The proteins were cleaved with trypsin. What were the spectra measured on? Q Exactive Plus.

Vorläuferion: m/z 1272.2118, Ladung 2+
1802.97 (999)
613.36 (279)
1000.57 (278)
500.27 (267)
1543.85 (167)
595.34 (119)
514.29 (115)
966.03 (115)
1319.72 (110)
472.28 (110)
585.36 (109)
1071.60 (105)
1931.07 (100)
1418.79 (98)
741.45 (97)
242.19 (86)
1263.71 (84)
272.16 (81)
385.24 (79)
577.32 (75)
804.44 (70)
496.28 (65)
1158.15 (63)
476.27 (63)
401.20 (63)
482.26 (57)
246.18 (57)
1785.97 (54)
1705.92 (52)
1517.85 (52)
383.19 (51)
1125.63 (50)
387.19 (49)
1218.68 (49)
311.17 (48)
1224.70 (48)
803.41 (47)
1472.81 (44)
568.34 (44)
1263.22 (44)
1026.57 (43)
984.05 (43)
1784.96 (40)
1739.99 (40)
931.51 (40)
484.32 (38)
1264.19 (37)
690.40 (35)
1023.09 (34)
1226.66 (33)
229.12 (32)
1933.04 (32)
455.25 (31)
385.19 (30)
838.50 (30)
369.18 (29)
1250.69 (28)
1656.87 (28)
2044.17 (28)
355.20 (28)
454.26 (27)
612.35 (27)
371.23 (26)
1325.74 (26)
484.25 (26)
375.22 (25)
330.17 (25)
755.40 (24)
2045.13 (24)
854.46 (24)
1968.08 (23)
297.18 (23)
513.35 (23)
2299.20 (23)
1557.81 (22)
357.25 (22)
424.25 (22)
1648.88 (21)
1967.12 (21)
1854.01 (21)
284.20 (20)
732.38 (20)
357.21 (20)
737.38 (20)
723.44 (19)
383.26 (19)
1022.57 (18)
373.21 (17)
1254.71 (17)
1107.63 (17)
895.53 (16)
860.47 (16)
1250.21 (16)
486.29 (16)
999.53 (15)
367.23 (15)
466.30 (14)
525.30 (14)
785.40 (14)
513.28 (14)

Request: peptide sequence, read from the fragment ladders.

The precursor at m/z 1272.2118, charge 2+, has a neutral mass of 2542.409 Da.

Stepping through the y ions from the C-terminus, beginning from water plus a proton (19.018):
y2 246.18: +227.16 = a mass that would fit K + V
y3 375.22: +129.04 = E
y4 476.27: +101.05 = T
y5 577.32: +101.05 = T
y6 690.40: +113.08 = L/I
y7 804.44: +114.04 = N
y9 1000.57: +196.13 = a mass that would fit P + V
y10 1071.60: +71.03 = A
y11 1218.68: +147.08 = F
y12 1319.72: +101.04 = T
y13 1418.79: +99.07 = V
y14 1517.85: +99.06 = V
y15 1648.88: +131.03 = M
y16 1705.92: +57.04 = G
y17 1802.97: +97.05 = P
y18 1931.07: +128.10 = K
Remaining mass between the last y ion and MH+: 612.35 = a stretch that the mass alone does not identify

b series, N-terminal residue first, counted from a proton (1.007):
b2 229.12: +228.11 = a mass that would fit D + L/I, or E + V, or M + P
b3 330.17: +101.05 = T
b4 387.19: +57.02 = G
b5 500.27: +113.08 = L/I
b6 613.36: +113.09 = L/I
b7 741.45: +128.09 = K
b8 838.50: +97.05 = P
b9 895.53: +57.03 = G
b10 1026.57: +131.04 = M
b11 1125.63: +99.06 = V
b12 1224.70: +99.07 = V
b13 1325.74: +101.04 = T
b14 1472.81: +147.07 = F
b15 1543.85: +71.04 = A
b17 1739.99: +196.14 = a mass that would fit P + V
b19 1967.12: +227.13 = a mass that would fit A + R, or L/I + N, or Q + V

What the steps support is <228.11>TGLLKPGMVVTFA<196.14>NLTTE<227.16>; they leave the rest open. L is written for L/I.

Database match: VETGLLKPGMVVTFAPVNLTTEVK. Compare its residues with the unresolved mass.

228.11: VE, 228.111 by calculation
196.14: PV, 196.121 by calculation
227.16: VK, 227.163 by calculation
The peptide's calculated mass is 2542.408 Da.

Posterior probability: 0.99
Peaks accounted for:
b2 229.12
internal-LK 242.19
y2 246.18
internal-TGL 272.16
internal-GLL 284.20
internal-PVN 311.17
b3 330.17
y3-H2O 357.21
b4-H2O 369.18
y3 375.22
internal-PGMV 385.19
internal-TGLL 385.24
b4 387.19
internal-ETGL 401.20
internal-PVNL 424.25
a5 472.28
y4 476.27
b5-H2O 482.26
b5 500.27
internal-PVNLT 525.30
y5 577.32
a6 585.36
b6-H2O 595.34
b6 613.36
y6 690.40
b7-H2O 723.44
b7 741.45
y7 804.44
b8 838.50
b9 895.53
y18^2 966.03
b19^2 984.05
y9 1000.57
y19^2 1022.57
b10 1026.57
y10 1071.60
y21^2 1107.63
b11 1125.63
y22^2 1158.15
y11 1218.68
b12 1224.70
parent-NH3^2 1263.71
y12 1319.72
b13 1325.74
y13 1418.79
b14 1472.81
y14 1517.85
b15 1543.85
y15 1648.88
y16 1705.92
b17 1739.99
y17-H2O 1784.96
y17-H2O 13C 1785.97
y17 1802.97
b18 1854.01
y18 1931.07
b19 1967.12